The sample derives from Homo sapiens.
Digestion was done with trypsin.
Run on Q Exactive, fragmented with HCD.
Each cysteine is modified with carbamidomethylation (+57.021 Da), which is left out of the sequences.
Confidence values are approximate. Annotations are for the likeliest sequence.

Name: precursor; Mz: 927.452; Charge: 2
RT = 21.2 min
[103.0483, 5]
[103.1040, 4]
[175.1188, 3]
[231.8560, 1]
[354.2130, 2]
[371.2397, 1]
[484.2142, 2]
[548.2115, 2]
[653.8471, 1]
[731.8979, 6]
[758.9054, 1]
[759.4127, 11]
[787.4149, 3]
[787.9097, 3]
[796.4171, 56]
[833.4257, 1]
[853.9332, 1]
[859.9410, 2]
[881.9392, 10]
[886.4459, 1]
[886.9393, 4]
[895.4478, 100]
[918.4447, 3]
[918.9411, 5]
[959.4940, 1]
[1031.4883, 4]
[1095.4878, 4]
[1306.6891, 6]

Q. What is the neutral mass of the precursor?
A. (m/z − 1.00728) × 2 = 1852.889 Da.

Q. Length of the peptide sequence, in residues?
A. It has 15 residues.

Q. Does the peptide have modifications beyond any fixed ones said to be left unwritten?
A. Yes, oxidation on M1.

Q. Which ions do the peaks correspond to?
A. y1 175.12, y3-17 354.21, y3 371.24, b4-64 484.21, b4 548.21, y11^2 653.85, y12^2 731.90, y6 759.41, y13-18^2 787.41, y13-17^2 787.91, y13^2 796.42, y14^2 853.93, p-64^2 895.45, p-18^2 918.44, p-17^2 918.94, y8 959.49, b9-64 1031.49, b9 1095.49, y11 1306.69

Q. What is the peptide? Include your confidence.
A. M[+15.9949]DERPIHAEPQYPVR
Probability: 99%

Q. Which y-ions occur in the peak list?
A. y1, y3, y6, y8, y11, y12, y13 and y14.

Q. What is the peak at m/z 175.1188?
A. The peak at m/z 175.1188 is y1: the last residue (R), charge 1+.

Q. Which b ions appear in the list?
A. b4 and b9.

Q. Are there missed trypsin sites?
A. No missed sites.